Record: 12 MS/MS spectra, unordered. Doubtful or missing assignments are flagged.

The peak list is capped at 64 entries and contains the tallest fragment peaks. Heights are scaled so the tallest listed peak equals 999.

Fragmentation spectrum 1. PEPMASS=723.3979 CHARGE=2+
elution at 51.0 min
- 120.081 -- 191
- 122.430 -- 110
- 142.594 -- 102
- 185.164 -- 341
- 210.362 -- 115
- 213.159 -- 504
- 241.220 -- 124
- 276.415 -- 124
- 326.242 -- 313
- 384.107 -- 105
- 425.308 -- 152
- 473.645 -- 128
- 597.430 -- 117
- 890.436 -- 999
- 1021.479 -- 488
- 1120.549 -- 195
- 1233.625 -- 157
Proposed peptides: {"VILVMPATMSVER": "strong, 90%"}
Mass error: +2.1 ppm; Stretches of unproven order: V1-I2, P6-R13
Annotated peaks: a2 185.164, b2 213.159, b3 326.242, b4 425.308, y8 890.436, y9 1021.479, y10 1120.549, y11 1233.625

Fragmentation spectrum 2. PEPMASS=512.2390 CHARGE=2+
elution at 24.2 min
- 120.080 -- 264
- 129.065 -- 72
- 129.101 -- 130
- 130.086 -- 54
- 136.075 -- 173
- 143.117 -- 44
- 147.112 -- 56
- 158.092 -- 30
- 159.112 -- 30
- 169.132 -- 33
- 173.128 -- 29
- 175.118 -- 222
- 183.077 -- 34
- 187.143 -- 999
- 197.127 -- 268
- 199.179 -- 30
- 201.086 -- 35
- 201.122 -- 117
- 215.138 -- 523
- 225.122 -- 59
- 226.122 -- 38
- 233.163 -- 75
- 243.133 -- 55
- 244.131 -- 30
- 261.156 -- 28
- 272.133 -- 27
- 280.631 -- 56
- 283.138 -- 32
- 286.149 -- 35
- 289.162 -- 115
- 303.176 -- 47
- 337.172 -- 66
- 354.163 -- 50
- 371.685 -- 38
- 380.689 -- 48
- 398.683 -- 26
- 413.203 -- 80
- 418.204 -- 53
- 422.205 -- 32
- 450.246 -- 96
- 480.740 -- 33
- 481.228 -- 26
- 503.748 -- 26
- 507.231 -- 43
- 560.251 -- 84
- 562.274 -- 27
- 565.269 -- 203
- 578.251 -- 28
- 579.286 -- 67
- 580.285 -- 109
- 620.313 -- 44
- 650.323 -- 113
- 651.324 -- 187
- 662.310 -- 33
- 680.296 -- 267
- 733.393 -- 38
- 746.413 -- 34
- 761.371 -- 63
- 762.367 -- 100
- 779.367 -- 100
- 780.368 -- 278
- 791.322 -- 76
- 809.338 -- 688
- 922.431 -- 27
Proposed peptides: {"TLEDFENR": "very strong, 99%"}
Mass error: -3.4 ppm; Stretches of unproven order: none
Annotated peaks: imm(F) 120.080, y1-NH3 158.092, y1 175.118, a2 187.143, b2-H2O 197.127, b2 215.138, LE-H2O internal 225.122, LE internal 243.133, y2-NH3 272.133, y4^2+ 283.138, y2 289.162, y3 418.204, y4 565.269, y5 680.296, y6-H2O 791.322, y6 809.338, y7 922.431

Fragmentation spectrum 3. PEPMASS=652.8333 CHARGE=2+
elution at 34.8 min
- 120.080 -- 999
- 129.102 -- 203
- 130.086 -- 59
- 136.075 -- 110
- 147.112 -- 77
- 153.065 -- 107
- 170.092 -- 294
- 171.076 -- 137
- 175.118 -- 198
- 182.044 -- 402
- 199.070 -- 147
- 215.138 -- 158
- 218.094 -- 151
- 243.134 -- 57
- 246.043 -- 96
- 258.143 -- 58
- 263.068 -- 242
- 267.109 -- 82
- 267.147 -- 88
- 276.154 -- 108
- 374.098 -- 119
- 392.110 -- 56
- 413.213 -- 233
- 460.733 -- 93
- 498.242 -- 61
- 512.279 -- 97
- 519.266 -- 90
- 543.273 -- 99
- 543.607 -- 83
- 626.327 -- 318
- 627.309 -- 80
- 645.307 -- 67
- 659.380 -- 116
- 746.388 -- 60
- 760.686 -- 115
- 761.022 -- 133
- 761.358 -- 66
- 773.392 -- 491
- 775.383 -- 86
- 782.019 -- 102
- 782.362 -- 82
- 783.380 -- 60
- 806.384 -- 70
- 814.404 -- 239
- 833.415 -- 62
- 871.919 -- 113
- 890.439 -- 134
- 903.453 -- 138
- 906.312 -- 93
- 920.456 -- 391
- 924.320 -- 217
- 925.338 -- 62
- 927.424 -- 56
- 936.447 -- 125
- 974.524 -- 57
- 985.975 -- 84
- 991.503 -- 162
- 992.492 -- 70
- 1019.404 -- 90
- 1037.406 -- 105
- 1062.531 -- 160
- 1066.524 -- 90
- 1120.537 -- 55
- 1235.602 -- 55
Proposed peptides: {"ELATGSNISWAR": "strong, 90%"}
Mass error: -0.0 ppm; Stretches of unproven order: E1-L2, N7-I8, S9-A11
Annotated peaks: y1 175.118, a2 215.138, b2 243.134, y4 519.266, y6 746.388, y7 833.415, y8 890.439, y9 991.503, y10 1062.531

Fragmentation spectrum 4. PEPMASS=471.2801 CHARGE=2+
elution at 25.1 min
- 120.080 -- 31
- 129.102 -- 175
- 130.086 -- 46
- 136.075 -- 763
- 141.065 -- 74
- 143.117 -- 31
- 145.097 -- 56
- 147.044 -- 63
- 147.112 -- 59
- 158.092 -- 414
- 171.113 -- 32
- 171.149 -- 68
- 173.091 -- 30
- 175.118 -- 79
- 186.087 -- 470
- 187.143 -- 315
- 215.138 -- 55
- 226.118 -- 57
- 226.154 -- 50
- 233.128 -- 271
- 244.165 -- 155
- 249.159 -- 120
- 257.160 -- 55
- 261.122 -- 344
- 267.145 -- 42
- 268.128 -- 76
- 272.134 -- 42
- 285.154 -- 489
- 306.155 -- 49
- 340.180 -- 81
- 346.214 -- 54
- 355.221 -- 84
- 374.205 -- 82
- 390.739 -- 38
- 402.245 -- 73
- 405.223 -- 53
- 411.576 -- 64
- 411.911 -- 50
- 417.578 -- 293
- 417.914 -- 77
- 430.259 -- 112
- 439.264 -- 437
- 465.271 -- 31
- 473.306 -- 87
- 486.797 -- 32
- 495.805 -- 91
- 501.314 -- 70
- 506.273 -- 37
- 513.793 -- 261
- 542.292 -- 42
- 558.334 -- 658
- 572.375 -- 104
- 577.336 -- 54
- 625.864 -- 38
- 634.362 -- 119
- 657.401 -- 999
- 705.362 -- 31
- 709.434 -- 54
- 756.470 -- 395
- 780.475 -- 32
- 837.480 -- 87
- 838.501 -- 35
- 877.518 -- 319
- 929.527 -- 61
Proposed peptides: {"NAVVGVINR": "very strong, 99%"}
Mass error: +0.2 ppm; Stretches of unproven order: N1-A2, I7-N8
Annotated peaks: AV-CO internal 143.117, a2 158.092, AV internal 171.113, y1 175.118, b2 186.087, a3 257.160, b3-H2O 267.145, b3-NH3 268.128, y2-NH3 272.134, b3 285.154, y3 402.245, y4 501.314, y5 558.334, y6 657.401, y7 756.470

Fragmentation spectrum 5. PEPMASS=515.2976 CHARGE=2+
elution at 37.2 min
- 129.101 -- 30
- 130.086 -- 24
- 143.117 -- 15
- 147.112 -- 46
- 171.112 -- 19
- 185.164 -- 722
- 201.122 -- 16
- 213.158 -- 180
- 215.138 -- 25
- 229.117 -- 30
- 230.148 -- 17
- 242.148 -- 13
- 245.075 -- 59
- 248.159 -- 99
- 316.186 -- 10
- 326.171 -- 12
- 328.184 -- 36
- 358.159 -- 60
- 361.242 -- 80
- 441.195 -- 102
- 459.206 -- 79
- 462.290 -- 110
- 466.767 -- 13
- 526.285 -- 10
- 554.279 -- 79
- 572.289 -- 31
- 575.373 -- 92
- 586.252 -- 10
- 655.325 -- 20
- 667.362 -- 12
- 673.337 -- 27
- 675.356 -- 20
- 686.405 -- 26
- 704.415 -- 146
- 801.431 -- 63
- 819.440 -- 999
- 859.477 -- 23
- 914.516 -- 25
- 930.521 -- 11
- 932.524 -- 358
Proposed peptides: {"VAALQC[Carbamidomethyl]LVR": "moderate, 75%", "another sequence or form": "very weak, 25%"}
Annotated peaks: a2 143.117, b2 171.112, b3 242.148, y5 675.356, y7 859.477, y8 930.521

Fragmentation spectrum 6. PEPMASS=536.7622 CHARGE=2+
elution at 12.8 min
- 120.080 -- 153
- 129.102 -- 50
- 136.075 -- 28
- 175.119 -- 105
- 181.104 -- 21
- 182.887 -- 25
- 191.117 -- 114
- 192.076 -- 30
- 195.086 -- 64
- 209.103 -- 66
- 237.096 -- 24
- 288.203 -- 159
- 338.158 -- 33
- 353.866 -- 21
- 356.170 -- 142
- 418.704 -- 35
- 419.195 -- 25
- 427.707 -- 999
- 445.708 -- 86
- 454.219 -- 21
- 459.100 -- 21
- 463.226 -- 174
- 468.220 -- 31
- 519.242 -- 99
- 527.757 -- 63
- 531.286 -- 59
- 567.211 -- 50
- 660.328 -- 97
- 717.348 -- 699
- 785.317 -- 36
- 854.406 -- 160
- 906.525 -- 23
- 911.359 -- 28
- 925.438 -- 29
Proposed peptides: {"FAHGENELR": "very strong, 99%"}
Mass error: +0.1 ppm; Stretches of unproven order: N6-E7
Annotated peaks: imm(F) 120.080, y1 175.119, a2 191.117, HG internal 195.086, AH internal 209.103, y2 288.203, b3-H2O 338.158, b3 356.170, y7-H2O^2+ 418.704, y7-NH3^2+ 419.195, y7^2+ 427.707, y8-H2O^2+ 454.219, y8^2+ 463.226, p-H2O^2+ 527.757, y4 531.286, y5 660.328, y6 717.348, b7 785.317, y7 854.406, y8 925.438

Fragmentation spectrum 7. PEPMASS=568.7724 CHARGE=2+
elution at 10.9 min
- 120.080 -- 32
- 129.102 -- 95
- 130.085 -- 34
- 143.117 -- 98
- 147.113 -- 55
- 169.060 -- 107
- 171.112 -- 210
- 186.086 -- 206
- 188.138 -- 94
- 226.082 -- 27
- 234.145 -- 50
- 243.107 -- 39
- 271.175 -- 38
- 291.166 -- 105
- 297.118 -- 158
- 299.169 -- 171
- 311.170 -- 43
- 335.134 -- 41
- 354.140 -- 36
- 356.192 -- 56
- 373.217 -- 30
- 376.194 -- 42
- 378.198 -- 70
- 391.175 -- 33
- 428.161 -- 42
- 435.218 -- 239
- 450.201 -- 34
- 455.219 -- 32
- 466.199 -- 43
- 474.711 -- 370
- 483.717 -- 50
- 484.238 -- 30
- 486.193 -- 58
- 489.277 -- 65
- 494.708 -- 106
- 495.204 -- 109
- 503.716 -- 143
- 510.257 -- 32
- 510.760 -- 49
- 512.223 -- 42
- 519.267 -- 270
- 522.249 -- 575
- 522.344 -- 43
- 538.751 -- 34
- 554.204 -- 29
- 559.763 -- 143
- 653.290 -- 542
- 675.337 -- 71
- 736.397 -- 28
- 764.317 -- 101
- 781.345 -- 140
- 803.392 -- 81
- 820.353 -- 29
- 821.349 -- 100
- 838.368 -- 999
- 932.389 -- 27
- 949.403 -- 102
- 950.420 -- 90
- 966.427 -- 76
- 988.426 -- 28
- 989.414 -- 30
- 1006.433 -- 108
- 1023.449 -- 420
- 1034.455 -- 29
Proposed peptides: {"LGQGQMSGSGSK": "very strong, 99%"}
Mass error: +0.9 ppm; Stretches of unproven order: none
Annotated peaks: y1-H2O 129.102, y1-NH3 130.085, a2 143.117, y1 147.113, b2 171.112, GQ internal 186.086, y2 234.145, GQG internal 243.107, a3 271.175, y3 291.166, b3 299.169, b4 356.192, y4 378.198, y8^2+ 391.175, y5 435.218, y10-H2O^2+ 474.711, y10^2+ 483.717, y11-NH3^2+ 503.716, y11^2+ 512.223, y6 522.249, p-H2O^2+ 559.763, y7 653.290, y8-NH3 764.317, y8 781.345, y9-H2O 820.353, y9-NH3 821.349, y9 838.368, y10-NH3 949.403, y10 966.427, y11 1023.449

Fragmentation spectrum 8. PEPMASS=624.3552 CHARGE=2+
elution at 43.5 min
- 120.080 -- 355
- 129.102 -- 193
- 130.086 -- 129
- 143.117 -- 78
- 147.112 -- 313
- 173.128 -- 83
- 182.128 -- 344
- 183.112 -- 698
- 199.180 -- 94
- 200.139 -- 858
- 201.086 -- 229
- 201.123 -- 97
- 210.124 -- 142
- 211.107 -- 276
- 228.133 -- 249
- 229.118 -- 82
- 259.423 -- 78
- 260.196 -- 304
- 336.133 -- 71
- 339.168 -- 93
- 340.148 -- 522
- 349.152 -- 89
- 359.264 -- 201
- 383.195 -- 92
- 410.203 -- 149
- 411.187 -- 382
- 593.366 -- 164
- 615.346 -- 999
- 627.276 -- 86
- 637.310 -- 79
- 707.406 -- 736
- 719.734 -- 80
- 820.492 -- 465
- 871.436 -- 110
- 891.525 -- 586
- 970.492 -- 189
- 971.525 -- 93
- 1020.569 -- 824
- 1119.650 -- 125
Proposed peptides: {"QVEAINSFVLK": "very strong, 99%"}
Mass error: +3.0 ppm; Stretches of unproven order: Q1-V2, S7-F8
Annotated peaks: imm(F) 120.080, y1-H2O 129.102, y1-NH3 130.086, y1 147.112, a2 200.139, EA internal 201.086, VE-CO internal 201.123, b2-H2O 210.124, b2-NH3 211.107, b2 228.133, VE internal 229.118, y2 260.196, b3-H2O 339.168, b3-NH3 340.148, y3 359.264, b4-H2O 410.203, b4-NH3 411.187, y5 593.366, p-H2O^2+ 615.346, y6 707.406, y7 820.492, y8 891.525, b9-H2O 970.492, y9 1020.569

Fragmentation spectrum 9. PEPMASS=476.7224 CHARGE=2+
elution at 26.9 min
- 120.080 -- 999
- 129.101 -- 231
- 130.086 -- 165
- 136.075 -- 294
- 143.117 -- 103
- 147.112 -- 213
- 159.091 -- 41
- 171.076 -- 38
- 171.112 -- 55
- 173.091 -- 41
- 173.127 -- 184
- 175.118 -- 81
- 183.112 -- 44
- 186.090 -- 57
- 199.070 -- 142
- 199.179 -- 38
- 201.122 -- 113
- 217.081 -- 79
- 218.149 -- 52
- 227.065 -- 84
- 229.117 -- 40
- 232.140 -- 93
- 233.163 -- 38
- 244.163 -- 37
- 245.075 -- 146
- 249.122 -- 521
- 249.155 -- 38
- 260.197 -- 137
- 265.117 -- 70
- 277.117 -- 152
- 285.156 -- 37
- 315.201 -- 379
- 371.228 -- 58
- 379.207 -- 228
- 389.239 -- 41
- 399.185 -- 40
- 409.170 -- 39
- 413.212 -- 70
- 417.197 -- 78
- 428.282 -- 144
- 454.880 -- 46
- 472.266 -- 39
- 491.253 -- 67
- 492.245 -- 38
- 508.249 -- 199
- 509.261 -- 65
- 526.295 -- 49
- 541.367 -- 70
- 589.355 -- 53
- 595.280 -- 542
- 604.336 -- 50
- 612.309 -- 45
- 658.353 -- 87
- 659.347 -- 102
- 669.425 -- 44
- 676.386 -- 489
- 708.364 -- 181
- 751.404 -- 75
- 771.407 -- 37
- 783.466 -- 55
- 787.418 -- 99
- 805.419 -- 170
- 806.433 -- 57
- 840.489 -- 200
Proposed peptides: {"EDLSEFGR": "very strong, 99%"}
Mass error: +0.5 ppm; Stretches of unproven order: E1-D2
Annotated peaks: imm(F) 120.080, y1 175.118, a2 217.081, b2-H2O 227.065, y2 232.140, b2 245.075, y3 379.207, y4 508.249, y5 595.280, y6 708.364

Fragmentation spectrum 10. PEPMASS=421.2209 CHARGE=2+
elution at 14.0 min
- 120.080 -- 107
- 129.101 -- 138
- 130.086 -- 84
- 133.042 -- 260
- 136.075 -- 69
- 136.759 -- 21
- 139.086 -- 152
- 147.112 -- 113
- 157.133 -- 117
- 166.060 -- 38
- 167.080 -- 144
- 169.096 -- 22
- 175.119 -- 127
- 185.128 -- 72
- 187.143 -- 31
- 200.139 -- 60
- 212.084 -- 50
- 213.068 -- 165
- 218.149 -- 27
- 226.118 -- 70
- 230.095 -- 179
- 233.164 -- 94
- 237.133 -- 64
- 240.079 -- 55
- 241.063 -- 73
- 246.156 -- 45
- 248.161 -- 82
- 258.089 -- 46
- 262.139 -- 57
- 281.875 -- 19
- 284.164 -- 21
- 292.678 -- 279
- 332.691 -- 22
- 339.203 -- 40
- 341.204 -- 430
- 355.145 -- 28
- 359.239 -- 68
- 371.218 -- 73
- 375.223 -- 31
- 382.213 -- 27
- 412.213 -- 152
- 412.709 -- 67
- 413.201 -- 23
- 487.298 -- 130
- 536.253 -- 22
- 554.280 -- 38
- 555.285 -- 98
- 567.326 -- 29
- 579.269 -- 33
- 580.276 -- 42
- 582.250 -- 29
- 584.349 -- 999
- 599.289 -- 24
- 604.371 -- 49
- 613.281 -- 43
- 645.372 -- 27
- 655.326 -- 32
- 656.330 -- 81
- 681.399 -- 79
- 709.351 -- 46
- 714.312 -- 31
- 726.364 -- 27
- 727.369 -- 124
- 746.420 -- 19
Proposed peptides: {"C[Carbamidomethyl]PPQIAR": "very strong, 99%"}
Mass error: -0.4 ppm; Stretches of unproven order: none
Annotated peaks: a1 133.042, IA-CO internal 157.133, y1 175.119, IA internal 185.128, PQ internal 226.118, a2 230.095, b2-H2O 240.079, y2 246.156, b2 258.089, y5-NH3^2+ 284.164, y5^2+ 292.678, y6-NH3^2+ 332.691, PQI internal 339.203, y6^2+ 341.204, b3 355.145, y3 359.239, p-H2O^2+ 412.213, p-NH3^2+ 412.709, y4 487.298, y5-NH3 567.326, y5 584.349, y6 681.399

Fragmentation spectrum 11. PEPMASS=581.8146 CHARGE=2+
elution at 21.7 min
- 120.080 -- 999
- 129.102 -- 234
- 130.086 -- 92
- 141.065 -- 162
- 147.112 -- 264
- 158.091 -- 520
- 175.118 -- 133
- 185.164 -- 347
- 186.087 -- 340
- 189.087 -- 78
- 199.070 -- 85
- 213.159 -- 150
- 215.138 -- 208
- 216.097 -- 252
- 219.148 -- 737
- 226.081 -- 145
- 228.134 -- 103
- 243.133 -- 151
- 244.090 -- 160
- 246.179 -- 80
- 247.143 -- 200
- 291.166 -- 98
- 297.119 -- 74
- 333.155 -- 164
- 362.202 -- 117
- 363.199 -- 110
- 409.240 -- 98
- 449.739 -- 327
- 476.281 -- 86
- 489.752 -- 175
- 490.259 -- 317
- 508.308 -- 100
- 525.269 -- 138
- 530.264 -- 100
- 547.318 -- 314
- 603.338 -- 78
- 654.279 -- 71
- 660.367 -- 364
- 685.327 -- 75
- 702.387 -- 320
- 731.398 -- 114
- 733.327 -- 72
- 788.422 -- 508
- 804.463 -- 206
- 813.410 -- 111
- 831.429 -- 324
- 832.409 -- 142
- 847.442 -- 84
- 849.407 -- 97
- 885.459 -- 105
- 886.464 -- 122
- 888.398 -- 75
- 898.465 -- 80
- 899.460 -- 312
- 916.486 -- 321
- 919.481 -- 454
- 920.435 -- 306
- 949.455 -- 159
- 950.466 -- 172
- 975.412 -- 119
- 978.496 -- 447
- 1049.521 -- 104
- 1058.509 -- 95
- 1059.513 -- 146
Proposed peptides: {"FVQGAGLGAAGSK": "very strong, 99%"}
Mass error: +0.4 ppm; Stretches of unproven order: F1-V2, G8-A9, G11-S12
Annotated peaks: imm(F) 120.080, y1-H2O 129.102, y1-NH3 130.086, y1 147.112, GAG internal 186.087, AGS internal 216.097, a2 219.148, GLG internal 228.134, b2 247.143, y3 291.166, y4 362.202, y11-H2O^2+ 449.739, y6 490.259, y7 603.338, y8 660.367, y9 731.398, y10 788.422, y11-H2O 898.465, y11-NH3 899.460, y11 916.486

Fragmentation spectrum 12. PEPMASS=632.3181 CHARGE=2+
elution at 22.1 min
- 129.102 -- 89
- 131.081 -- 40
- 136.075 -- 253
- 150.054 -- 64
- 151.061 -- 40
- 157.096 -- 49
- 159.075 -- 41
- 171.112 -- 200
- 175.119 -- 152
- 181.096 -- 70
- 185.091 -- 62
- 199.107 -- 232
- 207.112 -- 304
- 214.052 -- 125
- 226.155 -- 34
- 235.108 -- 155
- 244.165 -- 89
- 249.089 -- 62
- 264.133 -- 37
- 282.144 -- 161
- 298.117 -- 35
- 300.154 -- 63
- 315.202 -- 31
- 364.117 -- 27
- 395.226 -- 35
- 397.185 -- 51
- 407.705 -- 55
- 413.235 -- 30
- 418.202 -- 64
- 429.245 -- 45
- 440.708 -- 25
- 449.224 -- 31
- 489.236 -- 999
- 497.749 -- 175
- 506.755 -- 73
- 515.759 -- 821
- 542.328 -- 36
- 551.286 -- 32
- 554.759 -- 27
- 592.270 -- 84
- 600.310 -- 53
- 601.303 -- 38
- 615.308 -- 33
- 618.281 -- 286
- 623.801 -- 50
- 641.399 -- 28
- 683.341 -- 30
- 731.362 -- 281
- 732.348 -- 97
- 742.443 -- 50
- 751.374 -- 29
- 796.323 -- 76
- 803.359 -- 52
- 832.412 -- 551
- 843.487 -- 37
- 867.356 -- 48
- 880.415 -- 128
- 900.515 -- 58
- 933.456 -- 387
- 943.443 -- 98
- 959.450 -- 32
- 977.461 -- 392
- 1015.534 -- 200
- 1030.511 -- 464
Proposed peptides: {"TM[Oxidation]DGTTVLNAPK": "strong, 90%"}
Mass error: +3.2 ppm; Stretches of unproven order: T1-M2, P11-K12
Annotated peaks: y1-H2O 129.102, b2-CH4SO 185.091, y2-H2O 226.155, y2 244.165, b2 249.089, y3 315.202, b3 364.117, y4 429.245, y5 542.328, p-NH3^2+ 623.801, y6 641.399, y7 742.443, y8 843.487, y9 900.515, y10 1015.534

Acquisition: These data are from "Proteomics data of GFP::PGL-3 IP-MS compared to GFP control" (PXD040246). Derived from Caenorhabditis elegans. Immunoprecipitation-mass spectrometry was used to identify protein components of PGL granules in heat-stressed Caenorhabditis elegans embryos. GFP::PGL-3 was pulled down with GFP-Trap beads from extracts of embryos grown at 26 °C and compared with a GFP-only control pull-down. Sample details: material: embryos; treatment: heat stress (26 °C); extract: GFP-Trap immunoprecipitation. Proteolytic enzyme: trypsin. The instrument in this experiment was Orbitrap Exploris 480; ions were fragmented by HCD.